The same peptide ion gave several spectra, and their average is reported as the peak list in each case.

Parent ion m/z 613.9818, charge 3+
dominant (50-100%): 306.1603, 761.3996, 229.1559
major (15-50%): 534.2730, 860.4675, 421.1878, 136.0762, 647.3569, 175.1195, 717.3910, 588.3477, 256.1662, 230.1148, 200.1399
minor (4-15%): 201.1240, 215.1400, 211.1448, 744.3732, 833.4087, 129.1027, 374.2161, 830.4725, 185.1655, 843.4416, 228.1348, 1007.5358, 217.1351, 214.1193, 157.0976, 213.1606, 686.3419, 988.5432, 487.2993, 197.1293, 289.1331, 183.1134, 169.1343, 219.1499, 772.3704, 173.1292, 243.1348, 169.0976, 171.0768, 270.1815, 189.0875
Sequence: VGVLSN(deam)DFFVNLLDMR
Certainty: 99%
Mods: deamidation on N6; Elemental formula: C83H130N20O25S; Calculated monoisotopic mass: 1838.9237 Da; Explained intensity: 66%; Source protein: Catalase-peroxidase (katG, P13029); Protein positions: 635-650; Organism: Escherichia coli; Order taken from the database: V1-G2, L4-D7
Fragment ions:
129.1027	a2
157.0976	b2
173.1292	LS-CO internal
175.1195	y1
183.1134	LS-H2O internal
185.1655	VL-CO internal
200.1399	NL-CO internal
201.1240	LS internal
213.1606	VL internal
214.1193	VN internal
228.1348	NL internal
256.1662	b3
270.1815	GVL internal
289.1331	y2-NH3
306.1603	y2
421.1878	y3
534.2730	y4
647.3569	y5
686.3419	b7
744.3732	y6-NH3
761.3996	y6
833.4087	b8
843.4416	y7-NH3
860.4675	y7
1007.5358	y8

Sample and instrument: Sample source (organism): Escherichia coli. Fragmentation mode: HCD.